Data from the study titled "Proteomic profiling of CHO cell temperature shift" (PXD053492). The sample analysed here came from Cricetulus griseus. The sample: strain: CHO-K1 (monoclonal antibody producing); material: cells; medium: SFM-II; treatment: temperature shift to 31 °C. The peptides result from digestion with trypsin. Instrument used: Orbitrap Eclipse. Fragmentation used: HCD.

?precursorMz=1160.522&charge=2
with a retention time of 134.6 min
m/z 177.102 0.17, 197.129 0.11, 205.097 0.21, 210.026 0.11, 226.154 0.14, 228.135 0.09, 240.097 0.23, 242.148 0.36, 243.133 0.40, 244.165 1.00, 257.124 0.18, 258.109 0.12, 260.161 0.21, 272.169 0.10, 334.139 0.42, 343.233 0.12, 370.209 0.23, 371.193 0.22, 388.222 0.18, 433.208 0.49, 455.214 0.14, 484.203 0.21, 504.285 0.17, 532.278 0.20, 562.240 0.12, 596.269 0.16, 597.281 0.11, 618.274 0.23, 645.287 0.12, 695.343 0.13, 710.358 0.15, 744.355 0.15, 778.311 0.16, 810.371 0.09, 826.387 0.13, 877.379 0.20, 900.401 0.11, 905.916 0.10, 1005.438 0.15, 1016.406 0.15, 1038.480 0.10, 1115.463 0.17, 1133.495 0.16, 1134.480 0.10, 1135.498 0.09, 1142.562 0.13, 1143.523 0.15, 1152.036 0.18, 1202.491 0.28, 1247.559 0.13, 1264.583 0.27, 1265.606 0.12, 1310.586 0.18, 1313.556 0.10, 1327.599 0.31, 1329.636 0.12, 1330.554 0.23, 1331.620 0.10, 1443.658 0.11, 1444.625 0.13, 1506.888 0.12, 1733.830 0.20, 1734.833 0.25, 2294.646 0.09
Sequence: GFEVVYMTEPIDEYC[Carbamidomethyl]VQQL
Estimated confidence: almost certain, 99%
Mods: carbamidomethylation on C15
Calculated mass: 2319.0439 Da
Intensity explained: 41%
Bonds covered: 10 of 18
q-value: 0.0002
From protein: Heat shock protein 90 alpha (cytosolic), class B member 1 (LOC100754792, A0A8C2MUK8)
Taxon: Cricetulus griseus
Cleavage: one end was not made by the enzyme
Fragment annotation: a2 = 177.10 | b2 = 205.10 | y2-H2O = 242.15 | y2-NH3 = 243.13 | y2 = 260.16 | b3 = 334.14 | y3-H2O = 370.21 | y3-NH3 = 371.19 | y3 = 388.22 | b4 = 433.21 | internal EPID = 455.21 | a5 = 504.29 | b5 = 532.28 | internal PIDEY = 618.27 | b6 = 695.34 | internal PIDEYC[Carbamidomethyl] = 778.31 | y6 = 810.37 | b7 = 826.39 | b9-H2O = 1038.48 | b10-H2O = 1135.50 | prec-NH3++ = 1152.04 | y10-NH3 = 1247.56 | y10 = 1264.58